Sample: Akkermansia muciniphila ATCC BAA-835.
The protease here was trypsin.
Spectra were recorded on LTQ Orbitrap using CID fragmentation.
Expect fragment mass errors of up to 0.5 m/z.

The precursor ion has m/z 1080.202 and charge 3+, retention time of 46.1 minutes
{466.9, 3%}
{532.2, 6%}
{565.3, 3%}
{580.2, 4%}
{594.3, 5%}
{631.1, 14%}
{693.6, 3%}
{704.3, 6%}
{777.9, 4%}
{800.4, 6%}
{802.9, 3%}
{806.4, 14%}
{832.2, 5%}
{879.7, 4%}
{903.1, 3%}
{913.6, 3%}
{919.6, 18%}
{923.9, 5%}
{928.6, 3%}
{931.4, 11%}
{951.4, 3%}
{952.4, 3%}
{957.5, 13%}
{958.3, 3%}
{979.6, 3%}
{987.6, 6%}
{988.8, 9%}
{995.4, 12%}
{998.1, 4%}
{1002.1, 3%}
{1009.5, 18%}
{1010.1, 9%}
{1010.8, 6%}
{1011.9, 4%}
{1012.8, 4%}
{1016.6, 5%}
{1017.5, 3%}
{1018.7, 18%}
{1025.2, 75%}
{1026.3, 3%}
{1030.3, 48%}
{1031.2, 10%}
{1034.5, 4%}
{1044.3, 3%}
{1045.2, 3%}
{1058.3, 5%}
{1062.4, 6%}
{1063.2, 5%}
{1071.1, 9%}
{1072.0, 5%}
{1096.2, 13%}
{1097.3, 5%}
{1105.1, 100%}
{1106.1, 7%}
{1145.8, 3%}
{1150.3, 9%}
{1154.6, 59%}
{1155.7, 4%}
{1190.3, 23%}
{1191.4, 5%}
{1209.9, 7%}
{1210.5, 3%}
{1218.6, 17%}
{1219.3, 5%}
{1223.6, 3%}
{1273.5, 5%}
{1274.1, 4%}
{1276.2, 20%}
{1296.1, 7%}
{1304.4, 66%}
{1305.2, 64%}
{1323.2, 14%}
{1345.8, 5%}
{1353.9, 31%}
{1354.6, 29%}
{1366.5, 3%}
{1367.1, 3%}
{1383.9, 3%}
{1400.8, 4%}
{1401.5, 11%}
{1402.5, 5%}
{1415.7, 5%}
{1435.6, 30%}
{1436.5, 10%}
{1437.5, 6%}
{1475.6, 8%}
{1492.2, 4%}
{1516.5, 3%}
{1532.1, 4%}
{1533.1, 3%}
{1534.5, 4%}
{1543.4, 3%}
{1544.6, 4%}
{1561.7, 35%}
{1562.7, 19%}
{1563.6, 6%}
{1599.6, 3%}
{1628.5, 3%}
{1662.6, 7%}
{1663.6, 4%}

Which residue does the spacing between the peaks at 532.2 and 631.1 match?
Difference 98.9, in line with valine (V) (residue mass 99.1).

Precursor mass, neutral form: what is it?
The expression (m/z − 1.00728) × 3 evaluates to 3237.584 Da.

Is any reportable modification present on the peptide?
Yes. Modification(s): carbamidomethylation on C11.

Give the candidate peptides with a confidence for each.
ALALYVGDQVC[Carbamidomethyl]PNPEGFSQLKEEVSAFNR
Conf.: confident

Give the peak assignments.
1105.1 (y19^2) | 1025.2 (y18^2) | 1304.4 (y23^2) | 1154.6 (y20^2) | 1030.3 (b10) | 1353.9 (y24^2) | 1435.6 (y25^2) | 1190.3 (b11) | 1276.2 (y22^2) | 919.6 (y16^2) | 1018.7 (y27^3) | 1218.6 (y21^2) | 806.4 (y14^2) | 1323.2 (b24^2) | 631.1 (b6) | 957.5 (y25^3) | 1096.2 (y19-NH3^2 or y19-H2O^2) | 995.4 (y26^3) | 931.4 (b9) | 1401.5 (b13) | 1031.2 (b10 iso1) | 1475.6 (b27^2) | 532.2 (b5) | 1062.4 (y9-NH3) | 1273.5 (b23^2) | 1402.5 (b13 iso1) | 1191.4 (b11 iso1) | 1492.2 (y26^2) | 1366.5 (b25^2)

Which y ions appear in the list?
y14, y16, y18, y19, y20, y21, y22, y23, y24, y25, y26 and y27.

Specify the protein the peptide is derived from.
Serine hydroxymethyltransferase (glyA, B2UM06), residues 532 to 560.

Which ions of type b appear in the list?
b5, b6, b9, b10, b11, b13, b23, b24, b25 and b27.